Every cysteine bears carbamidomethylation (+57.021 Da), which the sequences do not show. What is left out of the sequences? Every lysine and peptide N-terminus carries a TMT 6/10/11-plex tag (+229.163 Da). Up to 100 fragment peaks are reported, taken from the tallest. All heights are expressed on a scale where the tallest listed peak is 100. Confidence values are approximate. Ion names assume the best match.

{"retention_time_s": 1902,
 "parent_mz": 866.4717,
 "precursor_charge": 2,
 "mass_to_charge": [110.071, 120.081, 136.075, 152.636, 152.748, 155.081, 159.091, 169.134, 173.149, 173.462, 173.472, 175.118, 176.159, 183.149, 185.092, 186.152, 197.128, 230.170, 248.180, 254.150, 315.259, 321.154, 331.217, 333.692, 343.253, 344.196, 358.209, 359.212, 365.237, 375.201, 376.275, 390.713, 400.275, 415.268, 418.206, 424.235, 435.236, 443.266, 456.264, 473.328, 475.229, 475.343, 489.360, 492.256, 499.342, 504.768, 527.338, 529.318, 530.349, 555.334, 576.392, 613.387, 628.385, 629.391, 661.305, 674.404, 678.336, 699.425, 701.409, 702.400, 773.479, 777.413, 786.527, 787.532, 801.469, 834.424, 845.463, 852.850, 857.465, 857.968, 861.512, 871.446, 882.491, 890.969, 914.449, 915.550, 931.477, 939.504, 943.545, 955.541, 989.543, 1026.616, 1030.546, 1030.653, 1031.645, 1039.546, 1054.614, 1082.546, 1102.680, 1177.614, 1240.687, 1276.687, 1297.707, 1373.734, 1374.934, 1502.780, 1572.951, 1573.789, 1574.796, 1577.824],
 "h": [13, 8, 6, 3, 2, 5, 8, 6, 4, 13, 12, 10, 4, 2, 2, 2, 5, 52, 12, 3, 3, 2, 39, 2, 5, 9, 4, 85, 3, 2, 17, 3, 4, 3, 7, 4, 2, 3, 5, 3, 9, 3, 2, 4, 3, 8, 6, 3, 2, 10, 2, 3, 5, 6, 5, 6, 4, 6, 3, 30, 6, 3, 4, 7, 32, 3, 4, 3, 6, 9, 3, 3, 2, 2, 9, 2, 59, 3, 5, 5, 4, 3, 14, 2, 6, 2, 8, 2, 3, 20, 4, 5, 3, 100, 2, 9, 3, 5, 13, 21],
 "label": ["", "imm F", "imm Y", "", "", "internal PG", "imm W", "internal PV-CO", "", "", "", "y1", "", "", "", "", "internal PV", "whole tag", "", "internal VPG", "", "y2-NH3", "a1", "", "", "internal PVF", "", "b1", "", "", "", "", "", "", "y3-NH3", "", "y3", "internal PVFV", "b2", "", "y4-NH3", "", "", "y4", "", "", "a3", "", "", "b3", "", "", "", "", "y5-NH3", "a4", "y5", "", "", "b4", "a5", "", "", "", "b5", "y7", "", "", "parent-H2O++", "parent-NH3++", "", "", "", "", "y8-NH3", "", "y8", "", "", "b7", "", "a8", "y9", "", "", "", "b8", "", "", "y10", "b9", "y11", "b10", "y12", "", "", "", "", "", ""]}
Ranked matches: {"EPVFVPGVWGPYR": "99%"}
Mods: only the fixed ones; Calculated monoisotopic mass: 1730.9347 Da; Bond coverage: 11 of 12; From protein: Uncharacterized protein (CTHT_0008470, G0S023); Residues: 343-355; Neutral mass: 1730.929 Da

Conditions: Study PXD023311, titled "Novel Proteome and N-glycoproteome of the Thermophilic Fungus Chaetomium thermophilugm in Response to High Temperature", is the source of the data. Sample origin: Thermochaetoides thermophila. Experimental condition: strain: CGMCC 3.17990; material: mycelium; medium: CCM medium; time: 3 days growth; temperature: 30, 50 and 55 °C mixed in one TMT set; fraction: 2. Proteins were cut into peptides with trypsin. Fragmentation by HCD; spectra measured on Q Exactive Plus.